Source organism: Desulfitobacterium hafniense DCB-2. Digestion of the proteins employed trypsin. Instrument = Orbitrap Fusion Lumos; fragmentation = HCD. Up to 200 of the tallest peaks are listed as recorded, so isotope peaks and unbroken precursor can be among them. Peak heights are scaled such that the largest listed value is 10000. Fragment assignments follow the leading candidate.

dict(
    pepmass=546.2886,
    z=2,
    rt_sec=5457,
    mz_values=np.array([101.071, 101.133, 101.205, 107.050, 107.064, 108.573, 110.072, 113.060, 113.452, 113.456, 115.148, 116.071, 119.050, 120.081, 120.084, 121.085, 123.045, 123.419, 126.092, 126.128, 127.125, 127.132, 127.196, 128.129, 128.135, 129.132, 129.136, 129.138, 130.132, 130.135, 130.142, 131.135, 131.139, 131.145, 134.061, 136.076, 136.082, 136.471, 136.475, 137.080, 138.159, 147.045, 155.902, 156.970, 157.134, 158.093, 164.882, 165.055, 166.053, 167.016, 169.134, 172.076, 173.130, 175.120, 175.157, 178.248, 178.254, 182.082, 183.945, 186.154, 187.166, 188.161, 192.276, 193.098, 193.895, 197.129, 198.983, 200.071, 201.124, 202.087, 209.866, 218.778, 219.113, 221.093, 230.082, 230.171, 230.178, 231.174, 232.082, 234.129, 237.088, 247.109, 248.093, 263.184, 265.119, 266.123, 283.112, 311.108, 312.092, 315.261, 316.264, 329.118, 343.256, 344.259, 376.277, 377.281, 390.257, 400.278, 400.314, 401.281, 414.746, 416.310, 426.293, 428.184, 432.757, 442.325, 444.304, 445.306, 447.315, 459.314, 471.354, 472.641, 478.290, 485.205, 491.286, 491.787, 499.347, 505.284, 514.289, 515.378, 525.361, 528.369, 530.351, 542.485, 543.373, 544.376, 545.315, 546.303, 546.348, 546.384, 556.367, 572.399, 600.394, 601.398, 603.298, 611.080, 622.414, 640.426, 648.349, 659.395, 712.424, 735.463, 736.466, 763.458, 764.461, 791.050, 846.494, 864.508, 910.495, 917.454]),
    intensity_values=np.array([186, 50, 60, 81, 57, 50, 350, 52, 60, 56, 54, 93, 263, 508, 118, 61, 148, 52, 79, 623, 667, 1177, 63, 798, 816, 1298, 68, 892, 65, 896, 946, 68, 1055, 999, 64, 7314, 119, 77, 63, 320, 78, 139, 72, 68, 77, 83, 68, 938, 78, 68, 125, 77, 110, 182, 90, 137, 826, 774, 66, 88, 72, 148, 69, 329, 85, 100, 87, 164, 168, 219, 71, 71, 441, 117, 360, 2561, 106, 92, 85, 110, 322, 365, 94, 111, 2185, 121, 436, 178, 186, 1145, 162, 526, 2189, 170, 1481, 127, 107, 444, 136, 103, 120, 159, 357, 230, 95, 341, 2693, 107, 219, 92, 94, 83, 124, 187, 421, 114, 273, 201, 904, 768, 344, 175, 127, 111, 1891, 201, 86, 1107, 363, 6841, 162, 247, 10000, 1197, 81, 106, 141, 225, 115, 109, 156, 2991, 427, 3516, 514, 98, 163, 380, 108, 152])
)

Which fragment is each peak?
182.08 y1
329.12 y2
343.26 b1
444.30 b2
543.37 b3
600.39 b4
763.46 b5
910.50 b6
265.12 y2-CH4SO
311.11 y2-H2O
428.18 y3-CH4SO
485.21 y4-CH4SO
426.29 b2-H2O
525.36 b3-H2O
846.49 b6-CH4SO
315.26 a1
416.31 a2
515.38 a3
572.40 a4
735.46 a5
514.29 precursor-CH4SO^2+
173.13 internal TV-CO
193.10 internal GY-CO
201.12 internal TV
221.09 internal GY
136.08 imm. Y
230.17 whole tag
126.13 reporter
127.13 reporter
127.13 reporter
128.13 reporter
128.14 reporter
129.13 reporter
129.14 reporter
129.14 reporter
130.13 reporter
130.14 reporter
130.14 reporter
131.14 reporter
131.14 reporter
131.15 reporter
231.17 whole tag iso1
266.12 y2-CH4SO iso1
316.26 a1 iso1
344.26 b1 iso1
445.31 b2 iso1
544.38 b3 iso1
601.40 b4 iso1
736.47 a5 iso1
764.46 b5 iso1

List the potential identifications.
[+229.1629]-ITVGYM[+15.9949]Y
Reliability: firm
Competing matches: none

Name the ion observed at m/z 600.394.
The peak at m/z 600.394 is assigned to b4, which represents the first 4 residues (ITVG), charge 1+.

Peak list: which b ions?
b1, b2, b3, b4, b5 and b6.